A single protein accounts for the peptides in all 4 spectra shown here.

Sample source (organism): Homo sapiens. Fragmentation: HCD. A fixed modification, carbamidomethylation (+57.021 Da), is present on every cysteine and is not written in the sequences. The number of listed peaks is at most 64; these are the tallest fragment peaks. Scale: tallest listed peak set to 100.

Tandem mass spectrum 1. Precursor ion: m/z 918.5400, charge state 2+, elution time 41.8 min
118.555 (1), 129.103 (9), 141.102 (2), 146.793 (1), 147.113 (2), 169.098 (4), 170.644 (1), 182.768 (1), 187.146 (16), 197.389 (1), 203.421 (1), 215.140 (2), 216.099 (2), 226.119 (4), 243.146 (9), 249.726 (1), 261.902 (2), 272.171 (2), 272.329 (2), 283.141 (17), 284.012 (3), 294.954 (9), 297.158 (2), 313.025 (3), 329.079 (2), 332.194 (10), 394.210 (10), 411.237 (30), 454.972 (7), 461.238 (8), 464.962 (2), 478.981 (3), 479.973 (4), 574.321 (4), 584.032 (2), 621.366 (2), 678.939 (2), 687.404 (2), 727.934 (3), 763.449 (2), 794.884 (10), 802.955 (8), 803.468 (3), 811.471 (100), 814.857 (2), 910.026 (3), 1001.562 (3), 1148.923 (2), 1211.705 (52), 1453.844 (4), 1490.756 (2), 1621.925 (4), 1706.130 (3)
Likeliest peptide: TIPANKPLSQVLLEGQK (prob. 99%)
What each peak is: 129.103 (y1-H2O) | 141.102 (internal PA-CO) | 147.113 (y1) | 169.098 (internal PA) | 187.146 (a2) | 215.140 (b2) | 216.099 (internal SQ) | 243.146 (internal NK) | 283.141 (internal PAN) | 332.194 (y3) | 411.237 (internal PANK) | 461.238 (y4) | 574.321 (y5) | 687.404 (y6) | 802.955 (y15-NH3²⁺) | 811.471 (y15²⁺) | 910.026 (prec-NH3²⁺) | 1001.562 (y9) | 1211.705 (y11) | 1453.844 (y13) | 1621.925 (y15)

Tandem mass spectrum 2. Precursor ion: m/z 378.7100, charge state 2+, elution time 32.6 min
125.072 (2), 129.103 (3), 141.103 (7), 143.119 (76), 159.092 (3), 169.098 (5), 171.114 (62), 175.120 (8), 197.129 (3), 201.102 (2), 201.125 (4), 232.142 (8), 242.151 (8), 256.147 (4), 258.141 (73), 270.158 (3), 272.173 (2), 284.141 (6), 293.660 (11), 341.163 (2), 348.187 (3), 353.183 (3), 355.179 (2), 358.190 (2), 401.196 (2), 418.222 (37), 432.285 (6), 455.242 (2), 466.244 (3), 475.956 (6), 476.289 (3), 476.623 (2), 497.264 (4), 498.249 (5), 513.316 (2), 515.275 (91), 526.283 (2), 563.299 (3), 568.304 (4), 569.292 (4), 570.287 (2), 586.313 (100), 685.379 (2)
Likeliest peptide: AVAPWGR (prob. 90%)
What each peak is: 141.103 (internal AP-CO) | 143.119 (a2) | 159.092 (W immonium) | 169.098 (internal AP) | 171.114 (b2) | 175.120 (y1) | 232.142 (y2) | 242.151 (b3) | 256.147 (internal PW-CO) | 258.141 (y4²⁺) | 284.141 (internal PW) | 293.660 (y5²⁺) | 341.163 (internal PWG) | 355.179 (internal APW) | 401.196 (y3-NH3) | 418.222 (y3) | 497.264 (y4-H2O) | 498.249 (y4-NH3) | 515.275 (y4) | 569.292 (y5-NH3) | 586.313 (y5) | 685.379 (y6)

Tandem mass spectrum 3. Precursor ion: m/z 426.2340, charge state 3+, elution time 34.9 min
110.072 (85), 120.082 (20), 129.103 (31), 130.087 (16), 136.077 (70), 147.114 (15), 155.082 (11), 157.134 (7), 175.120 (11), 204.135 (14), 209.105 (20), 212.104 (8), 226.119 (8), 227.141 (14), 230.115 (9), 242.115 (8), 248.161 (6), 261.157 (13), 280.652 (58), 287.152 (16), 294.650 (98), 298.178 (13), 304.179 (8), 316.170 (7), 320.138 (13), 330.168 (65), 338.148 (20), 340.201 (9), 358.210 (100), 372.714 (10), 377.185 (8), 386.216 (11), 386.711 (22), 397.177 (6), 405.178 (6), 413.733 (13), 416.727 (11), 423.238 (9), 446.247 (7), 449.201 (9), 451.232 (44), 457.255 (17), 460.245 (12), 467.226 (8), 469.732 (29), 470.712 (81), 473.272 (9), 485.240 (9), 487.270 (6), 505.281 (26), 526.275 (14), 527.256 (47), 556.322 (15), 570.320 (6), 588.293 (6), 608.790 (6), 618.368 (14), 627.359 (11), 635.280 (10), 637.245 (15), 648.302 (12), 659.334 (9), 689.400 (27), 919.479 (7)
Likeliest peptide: HAELHALFPGGK (prob. 99%)
What each peak is: 110.072 (H immonium) | 120.082 (F immonium) | 129.103 (y1-H2O) | 130.087 (y1-NH3) | 147.114 (y1) | 155.082 (internal PG) | 204.135 (y2) | 209.105 (b2) | 212.104 (internal PGG) | 226.119 (b4²⁺) | 261.157 (y3) | 294.650 (b5²⁺) | 320.138 (b3-H2O) | 330.168 (b6²⁺) | 338.148 (b3) | 340.201 (y4-H2O) | 358.210 (y4) | 386.711 (b7²⁺) | 413.733 (y8²⁺) | 423.238 (a4) | 451.232 (b4) | 460.245 (b8²⁺) | 505.281 (y5) | 570.320 (y11²⁺) | 588.293 (b5) | 618.368 (y6) | 659.334 (b6) | 689.400 (y7) | 919.479 (b8)

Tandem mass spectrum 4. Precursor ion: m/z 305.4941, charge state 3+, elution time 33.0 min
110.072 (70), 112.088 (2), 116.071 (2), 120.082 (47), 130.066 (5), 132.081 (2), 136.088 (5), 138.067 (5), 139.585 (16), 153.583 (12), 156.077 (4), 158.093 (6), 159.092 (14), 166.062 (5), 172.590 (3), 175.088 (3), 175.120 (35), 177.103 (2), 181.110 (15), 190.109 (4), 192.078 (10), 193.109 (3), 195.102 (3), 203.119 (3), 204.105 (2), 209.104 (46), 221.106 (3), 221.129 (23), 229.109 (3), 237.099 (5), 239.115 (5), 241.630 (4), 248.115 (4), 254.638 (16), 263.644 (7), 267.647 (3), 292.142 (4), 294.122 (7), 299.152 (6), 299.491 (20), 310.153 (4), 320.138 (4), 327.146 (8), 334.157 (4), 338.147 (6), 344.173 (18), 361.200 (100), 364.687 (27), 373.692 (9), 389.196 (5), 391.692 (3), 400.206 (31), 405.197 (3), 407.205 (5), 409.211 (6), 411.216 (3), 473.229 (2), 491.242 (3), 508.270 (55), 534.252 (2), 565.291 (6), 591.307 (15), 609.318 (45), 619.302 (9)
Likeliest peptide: PAHTFWR (prob. 99%)
What each peak is: 110.072 (H immonium) | 112.088 (R-NH3 immonium) | 120.082 (F immonium) | 153.583 (b3²⁺) | 158.093 (y1-NH3) | 159.092 (W immonium) | 172.590 (y2-NH3²⁺) | 175.120 (y1) | 181.110 (internal AH-CO) | 195.102 (b4-H2O²⁺) | 204.105 (b4²⁺) | 209.104 (internal AH) | 221.106 (internal HT-H2O) | 239.115 (internal HT) | 254.638 (y3²⁺) | 292.142 (internal AHT-H2O) | 299.491 (prec-H2O³⁺) | 310.153 (internal AHT) | 334.157 (internal FW) | 344.173 (y2-NH3) | 361.200 (y2) | 364.687 (y5-H2O²⁺) | 373.692 (y5²⁺) | 389.196 (b4-H2O) | 400.206 (y6-H2O²⁺) | 407.205 (b4) | 409.211 (y6²⁺) | 491.242 (y3-NH3) | 508.270 (y3) | 591.307 (y4-H2O) | 609.318 (y4)

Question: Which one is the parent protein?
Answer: E3 ubiquitin-protein ligase CBL-C (CBLC, Q9ULV8).

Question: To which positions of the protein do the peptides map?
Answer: AVAPWGR (4-10), HAELHALFPGGK (132-143), PAHTFWR (155-161), TIPANKPLSQVLLEGQK (287-303).

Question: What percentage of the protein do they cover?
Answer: Out of 474 residues, 43; that is 9%.